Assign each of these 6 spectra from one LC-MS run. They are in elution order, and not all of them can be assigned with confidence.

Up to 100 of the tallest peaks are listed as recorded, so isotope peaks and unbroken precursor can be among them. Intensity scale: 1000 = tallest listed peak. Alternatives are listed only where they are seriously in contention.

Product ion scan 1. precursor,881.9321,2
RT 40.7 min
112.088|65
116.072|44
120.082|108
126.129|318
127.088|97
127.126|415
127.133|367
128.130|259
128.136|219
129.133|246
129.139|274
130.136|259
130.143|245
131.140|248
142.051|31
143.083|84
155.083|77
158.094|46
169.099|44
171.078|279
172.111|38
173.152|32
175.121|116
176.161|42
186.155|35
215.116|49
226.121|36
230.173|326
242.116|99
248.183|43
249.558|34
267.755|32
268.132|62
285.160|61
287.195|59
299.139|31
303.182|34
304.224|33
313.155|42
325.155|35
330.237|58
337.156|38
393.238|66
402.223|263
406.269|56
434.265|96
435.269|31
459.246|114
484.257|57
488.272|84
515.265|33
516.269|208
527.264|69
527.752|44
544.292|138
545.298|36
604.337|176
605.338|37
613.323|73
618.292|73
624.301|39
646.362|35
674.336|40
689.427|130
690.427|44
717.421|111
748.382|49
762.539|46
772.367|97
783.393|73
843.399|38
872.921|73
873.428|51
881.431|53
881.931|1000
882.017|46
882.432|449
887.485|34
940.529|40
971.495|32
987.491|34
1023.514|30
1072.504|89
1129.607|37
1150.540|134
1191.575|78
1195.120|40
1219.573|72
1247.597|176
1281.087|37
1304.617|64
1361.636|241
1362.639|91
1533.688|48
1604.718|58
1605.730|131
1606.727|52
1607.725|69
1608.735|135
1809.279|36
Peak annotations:
112.088: imm. R-NH3
120.082: imm. F
126.129: reporter
127.126: reporter
127.133: reporter
128.130: reporter
128.136: reporter
129.133: reporter
129.139: reporter
130.136: reporter
130.143: reporter
131.140: reporter
158.094: y1-NH3
175.121: y1
215.116: y2-NH3
230.173: whole tag
242.116: internal P(+15.99)GA
268.132: internal GPP(+15.99)
287.195: b1
303.182: y3
313.155: internal P(+15.99)GAA
325.155: internal GGPP(+15.99)
402.223: b2
459.246: b3
488.272: a4
516.269: b4
527.264: y6-NH3
544.292: y6
545.298: y6 13C
613.323: b5
624.301: y13^2+
674.336: y7-NH3
748.382: y8
783.393: b7
872.921: precursor-H2O^2+
873.428: precursor-H2O^2+ 13C
881.931: precursor^2+
882.432: precursor^2+ 13C
1072.504: b10
1150.540: y12
1191.575: a11
1219.573: b11
1247.597: y13
1304.617: y14
1361.636: y15
1362.639: y15 13C
Peptide candidates:
* (+229.16)-GDGGPP(+15.99)GMTGFP(+15.99)GAAGR, probability 0.75
* another sequence or form, probability 0.25
Measured neutral mass: 1761.850 Da

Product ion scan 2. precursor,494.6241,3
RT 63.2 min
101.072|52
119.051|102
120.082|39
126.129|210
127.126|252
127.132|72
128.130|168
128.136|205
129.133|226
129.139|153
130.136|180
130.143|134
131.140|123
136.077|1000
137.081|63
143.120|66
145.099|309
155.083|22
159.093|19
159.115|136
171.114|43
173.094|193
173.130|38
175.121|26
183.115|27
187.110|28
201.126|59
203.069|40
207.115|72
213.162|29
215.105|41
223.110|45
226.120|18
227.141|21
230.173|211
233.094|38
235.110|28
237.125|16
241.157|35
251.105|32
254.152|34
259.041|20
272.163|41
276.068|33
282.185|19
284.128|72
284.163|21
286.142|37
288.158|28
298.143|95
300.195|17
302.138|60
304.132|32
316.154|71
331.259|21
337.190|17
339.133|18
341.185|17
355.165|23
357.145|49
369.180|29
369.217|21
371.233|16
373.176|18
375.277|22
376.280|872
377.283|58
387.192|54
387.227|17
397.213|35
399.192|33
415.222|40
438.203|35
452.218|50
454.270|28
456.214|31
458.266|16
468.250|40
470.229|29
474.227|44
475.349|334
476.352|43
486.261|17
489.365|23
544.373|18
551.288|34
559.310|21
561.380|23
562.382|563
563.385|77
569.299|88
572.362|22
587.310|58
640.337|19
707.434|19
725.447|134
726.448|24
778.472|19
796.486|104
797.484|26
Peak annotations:
126.129: reporter
127.126: reporter
127.132: reporter
128.130: reporter
128.136: reporter
129.133: reporter
129.139: reporter
130.136: reporter
130.143: reporter
131.140: reporter
136.077: imm. Y
137.081: imm. Y 13C
143.120: internal AV-CO
145.099: a2
155.083: b2-H2O
159.115: internal SV-CO
171.114: internal AV
173.094: b2
173.130: internal SL-CO
183.115: internal SL-H2O
187.110: internal SV
201.126: internal SL
203.069: internal DS
207.115: internal AY-CO
213.162: internal LV
215.105: internal VD
223.110: internal YS-CO
230.173: whole tag
233.094: internal YS-H2O
235.110: internal AY
251.105: internal YS
254.152: b3-H2O
272.163: b3
282.185: internal SLV-H2O
284.128: internal VDS-H2O
286.142: internal AVD
298.143: internal DSL-H2O
300.195: internal SLV
302.138: internal VDS
316.154: internal DSL
369.180: b4-H2O
371.233: internal SLVA
373.176: internal AVDS
376.280: y1
377.283: y1 13C
387.192: b4
415.222: internal VDSL
456.214: b5-H2O
474.227: b5
475.349: y2
476.352: y2 13C
544.373: y3-H2O
562.382: y3
563.385: y3 13C
569.299: b6-H2O
587.310: b6
707.434: y4-H2O
725.447: y4
726.448: y4 13C
778.472: y5-H2O
796.486: y5
797.484: y5 13C
Peptide candidates:
* TAVDSLVAYSVK(+229.16), probability 0.99
Chemical formula: C64[13C]4H113N14[15N]O21 | Calculated mass: 1480.8340 Da | Error: +11.1 ppm | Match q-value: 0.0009 | Measured neutral mass: 1480.850 Da

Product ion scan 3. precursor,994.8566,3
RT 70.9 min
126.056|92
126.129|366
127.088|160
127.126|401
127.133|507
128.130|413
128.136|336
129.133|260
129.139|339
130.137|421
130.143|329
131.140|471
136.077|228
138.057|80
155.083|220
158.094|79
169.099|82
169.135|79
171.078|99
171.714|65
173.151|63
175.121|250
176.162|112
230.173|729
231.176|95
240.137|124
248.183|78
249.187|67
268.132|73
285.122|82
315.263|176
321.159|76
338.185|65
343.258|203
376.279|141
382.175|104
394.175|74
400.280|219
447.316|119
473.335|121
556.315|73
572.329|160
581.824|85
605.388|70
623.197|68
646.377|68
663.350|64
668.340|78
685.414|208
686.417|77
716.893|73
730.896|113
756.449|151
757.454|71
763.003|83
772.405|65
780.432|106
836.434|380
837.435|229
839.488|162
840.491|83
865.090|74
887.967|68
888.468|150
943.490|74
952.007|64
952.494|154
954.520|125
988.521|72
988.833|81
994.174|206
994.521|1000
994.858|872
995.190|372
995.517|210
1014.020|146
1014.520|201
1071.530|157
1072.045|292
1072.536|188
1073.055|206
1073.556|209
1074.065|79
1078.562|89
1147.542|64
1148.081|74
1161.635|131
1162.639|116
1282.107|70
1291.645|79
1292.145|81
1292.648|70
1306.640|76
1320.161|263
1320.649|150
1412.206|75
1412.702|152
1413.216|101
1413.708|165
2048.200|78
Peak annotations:
126.129: reporter
127.126: reporter
127.133: reporter
128.130: reporter
128.136: reporter
129.133: reporter
129.139: reporter
130.137: reporter
130.143: reporter
131.140: reporter
136.077: imm. Y
158.094: y1-NH3
175.121: y1
230.173: whole tag
231.176: whole tag 13C
240.137: internal PAA
315.263: a1
321.159: y2-NH3
338.185: y2
343.258: b1
400.280: b2
668.340: y6
836.434: y8
837.435: y8 13C
839.488: b7
840.491: b7 13C
887.967: b15^2+
888.468: b15^2+ 13C
943.490: b16-NH3^2+
952.007: b16^2+
954.520: b8
988.521: precursor-NH3^3+
1014.020: y18^2+
1014.520: y18^2+ 13C
1071.530: y19^2+
1078.562: y10
Peptide candidates:
* (+229.16)-LGPGGLDDRYSVVSEQLEPAAASTYR picked at isotope +2, probability 0.85
* another sequence or form, probability 0.15
Chemical formula: C127[13C]4H207N34[15N]O44 | Calculated mass: 2979.5141 Da | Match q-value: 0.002 | Measured neutral mass: 2981.548 Da (M+2 peak)

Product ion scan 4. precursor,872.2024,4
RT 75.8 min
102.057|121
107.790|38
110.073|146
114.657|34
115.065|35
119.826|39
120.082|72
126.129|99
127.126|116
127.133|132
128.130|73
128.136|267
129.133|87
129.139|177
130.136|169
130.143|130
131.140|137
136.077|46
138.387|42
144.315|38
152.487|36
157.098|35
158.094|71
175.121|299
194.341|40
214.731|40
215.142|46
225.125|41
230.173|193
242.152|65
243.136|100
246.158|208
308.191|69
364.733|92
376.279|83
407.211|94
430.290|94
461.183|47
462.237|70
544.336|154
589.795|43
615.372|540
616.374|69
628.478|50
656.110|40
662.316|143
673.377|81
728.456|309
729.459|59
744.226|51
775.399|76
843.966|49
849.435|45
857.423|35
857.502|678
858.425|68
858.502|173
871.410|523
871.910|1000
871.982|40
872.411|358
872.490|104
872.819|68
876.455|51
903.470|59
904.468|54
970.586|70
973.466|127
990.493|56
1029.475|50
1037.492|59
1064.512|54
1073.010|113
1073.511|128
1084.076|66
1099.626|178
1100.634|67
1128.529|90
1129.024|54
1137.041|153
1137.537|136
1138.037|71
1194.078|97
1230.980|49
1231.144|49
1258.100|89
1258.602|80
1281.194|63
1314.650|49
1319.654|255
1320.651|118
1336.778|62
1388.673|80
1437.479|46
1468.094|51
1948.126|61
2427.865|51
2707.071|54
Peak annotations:
102.057: imm. E
110.073: imm. H
126.129: reporter
127.126: reporter
127.133: reporter
128.130: reporter
128.136: reporter
129.133: reporter
129.139: reporter
130.136: reporter
130.143: reporter
131.140: reporter
158.094: y1-NH3
175.121: y1
215.142: internal TL
225.125: internal LE-H2O
230.173: whole tag
242.152: internal LQ
243.136: internal LE
246.158: y2
430.290: b2
462.237: y4
544.336: b3
615.372: b4
616.374: b4 13C
662.316: y6
728.456: b5
729.459: b5 13C
775.399: y7
857.502: b6
858.502: b6 13C
876.455: y8
970.586: b7
973.466: y17^2+
990.493: y9
1037.492: y18^2+
1073.010: y19^2+
1073.511: y19^2+ 13C
1099.626: b8
1100.634: b8 13C
1128.529: y20-NH3^2+
1129.024: y20-NH3^2+ 13C
1137.041: y20^2+
1137.537: y20^2+ 13C
1138.037: y20^2+ 13C2
1258.100: y22^2+
1258.602: y22^2+ 13C
1314.650: y23^2+
1319.654: y12
1320.651: y12 13C
Peptide candidates:
* (+229.16)-TVNALEIELQAQHSMRN(+0.98)SLENTLAESEAR picked at isotope +1, probability 0.85
* another sequence or form, probability 0.15
Chemical formula: C142[13C]4H243N42[15N]O53S | Calculated mass: 3483.7467 Da | Measured neutral mass: 3484.780 Da (M+1 peak)

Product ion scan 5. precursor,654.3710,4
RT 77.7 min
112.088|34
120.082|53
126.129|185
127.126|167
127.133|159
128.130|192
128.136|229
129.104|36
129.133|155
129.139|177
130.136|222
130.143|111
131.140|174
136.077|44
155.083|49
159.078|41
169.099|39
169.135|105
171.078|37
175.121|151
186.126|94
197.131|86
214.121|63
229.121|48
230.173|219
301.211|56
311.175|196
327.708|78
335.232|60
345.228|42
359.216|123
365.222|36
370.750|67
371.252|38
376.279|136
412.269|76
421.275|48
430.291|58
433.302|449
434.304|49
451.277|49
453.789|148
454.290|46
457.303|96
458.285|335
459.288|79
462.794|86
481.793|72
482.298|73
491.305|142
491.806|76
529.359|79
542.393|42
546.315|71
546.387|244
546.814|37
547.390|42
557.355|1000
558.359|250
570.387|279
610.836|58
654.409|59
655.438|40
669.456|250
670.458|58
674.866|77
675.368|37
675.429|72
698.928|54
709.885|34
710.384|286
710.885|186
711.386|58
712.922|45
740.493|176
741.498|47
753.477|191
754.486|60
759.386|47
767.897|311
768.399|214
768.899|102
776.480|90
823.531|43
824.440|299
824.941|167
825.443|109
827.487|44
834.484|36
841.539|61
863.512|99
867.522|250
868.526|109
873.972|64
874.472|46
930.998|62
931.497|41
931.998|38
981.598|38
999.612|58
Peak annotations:
112.088: imm. R-NH3
126.129: reporter
127.126: reporter
127.133: reporter
128.130: reporter
128.136: reporter
129.133: reporter
129.139: reporter
130.136: reporter
130.143: reporter
131.140: reporter
169.135: internal VP-CO
175.121: y1
186.126: internal VN-CO
197.131: internal VP
214.121: internal VN
229.121: internal LD
230.173: whole tag
311.175: internal PVN
345.228: y3
359.216: b1
430.291: a2
458.285: b2
459.288: b2 13C
481.793: y6^2+
482.298: y6^2+ 13C
529.359: a3
546.315: y7^2+
546.814: y7^2+ 13C
557.355: b3
558.359: b3 13C
610.836: y8^2+
674.866: y9^2+
675.368: y9^2+ 13C
710.384: y10^2+
710.885: y10^2+ 13C
711.386: y10^2+ 13C2
753.477: b5
754.486: b5 13C
759.386: y11-NH3^2+
767.897: y11^2+
768.399: y11^2+ 13C
768.899: y11^2+ 13C2
824.440: y12^2+
824.941: y12^2+ 13C
825.443: y12^2+ 13C2
867.522: b6
868.526: b6 13C
873.972: y13^2+
874.472: y13^2+ 13C
930.998: y14^2+
931.497: y14^2+ 13C
931.998: y14^2+ 13C2
Peptide candidates:
* (+229.16)-EVVPVNVLDAQEEMK(+229.16)EVAR picked at isotope +1, probability 0.99
Chemical formula: C108[13C]8H195N27[15N]2O36S | Calculated mass: 2612.4249 Da | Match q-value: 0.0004 | Measured neutral mass: 2613.455 Da (M+1 peak)

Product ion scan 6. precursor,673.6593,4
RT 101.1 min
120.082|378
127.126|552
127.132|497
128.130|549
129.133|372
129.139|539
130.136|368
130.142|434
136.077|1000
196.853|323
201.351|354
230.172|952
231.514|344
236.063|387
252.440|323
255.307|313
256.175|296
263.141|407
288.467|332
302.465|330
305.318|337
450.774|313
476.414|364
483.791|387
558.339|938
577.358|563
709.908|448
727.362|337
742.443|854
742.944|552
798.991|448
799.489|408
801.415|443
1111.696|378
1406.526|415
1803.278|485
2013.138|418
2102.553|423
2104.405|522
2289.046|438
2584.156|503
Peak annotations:
127.126: reporter
127.132: reporter
128.130: reporter
129.133: reporter
129.139: reporter
130.136: reporter
130.142: reporter
136.077: imm. Y
230.172: whole tag
558.339: b5^2+
577.358: y3
742.443: b9^2+
742.944: b9^2+ 13C
798.991: b10^2+
799.489: b10^2+ 13C
Peptide candidates:
* (+229.16)-LWNK(+229.16)DPLTGILYQINSK(+229.16) picked at isotope +1, probability 0.60
* another sequence or form, probability 0.40
Measured neutral mass: 2690.608 Da (M+1 peak)

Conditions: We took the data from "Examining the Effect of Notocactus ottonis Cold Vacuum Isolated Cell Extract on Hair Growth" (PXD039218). Recorded for this sample: organism: Mus musculus; material: skin; treatment: vehicle (propylene glycol, ethanol, water); time: 1 week; fraction: 4. Enzymatic digestion was performed using trypsin. Instrument used: Q Exactive. Fragmentation used: HCD.